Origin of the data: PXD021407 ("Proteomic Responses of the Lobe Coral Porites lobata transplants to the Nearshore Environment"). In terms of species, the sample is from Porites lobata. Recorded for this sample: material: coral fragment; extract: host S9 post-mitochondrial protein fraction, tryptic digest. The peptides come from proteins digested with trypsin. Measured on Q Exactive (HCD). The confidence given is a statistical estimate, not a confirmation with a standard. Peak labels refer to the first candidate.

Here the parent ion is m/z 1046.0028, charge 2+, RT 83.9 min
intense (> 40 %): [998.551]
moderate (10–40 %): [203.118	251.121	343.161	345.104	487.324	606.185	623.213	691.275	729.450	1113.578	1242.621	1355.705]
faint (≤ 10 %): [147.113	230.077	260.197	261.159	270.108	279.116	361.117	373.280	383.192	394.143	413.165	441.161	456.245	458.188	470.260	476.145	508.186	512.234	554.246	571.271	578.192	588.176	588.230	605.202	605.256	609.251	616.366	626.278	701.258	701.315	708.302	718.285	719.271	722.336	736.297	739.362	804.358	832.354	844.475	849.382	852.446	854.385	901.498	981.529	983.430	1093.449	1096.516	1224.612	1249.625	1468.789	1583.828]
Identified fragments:
| m/z | ion |
|---|---|
| 147.113 | y1 |
| 260.197 | y2 |
| 373.280 | y3 |
| 487.324 | y4 |
| 616.366 | y5 |
| 729.450 | y6 |
| 844.475 | y7 |
| 901.498 | y8 |
| 998.551 | y9 |
| 1113.578 | y10 |
| 1242.621 | y11 |
| 1355.705 | y12 |
| 1468.789 | y13 |
| 1583.828 | y14 |
| 279.116 | b2 |
| 394.143 | b3 |
| 508.186 | b4 |
| 623.213 | b5 |
| 736.297 | b6 |
| 849.382 | b7 |
| 1093.449 | b9 |
| 981.529 | y9-NH3 |
| 1224.612 | y11-H2O |
| 605.202 | b5-H2O |
| 606.185 | b5-NH3 |
| 718.285 | b6-H2O |
| 719.271 | b6-NH3 |
| 832.354 | b7-NH3 |
| 251.121 | a2 |
| 708.302 | a6 |
| 230.077 | int. DN |
| 270.108 | int. DPG |
| 343.161 | int. NDL |
| 345.104 | int. DND |
| 361.117 | int. MDN |
| 383.192 | int. PGDI |
| 456.245 | int. NDLI |
| 458.188 | int. DNDL |
| 470.260 | int. IENL |
| 476.145 | int. MDND |
| 512.234 | int. PGDIE |
| 626.278 | int. PGDIEN |
Proposed peptide: FMDNDLIEDPGDIENLIK
Certainty: 99%
Runners-up: none in contention
PTMs: none; Calculated monoisotopic mass: 2089.9878 Da; Precursor error: +1.6 ppm; From protein: GST C-terminal domain-containing protein (PLOB_00032345, A0ABN8NYY7); Protein positions: 62-79; Order not shown by the fragments: F1-M2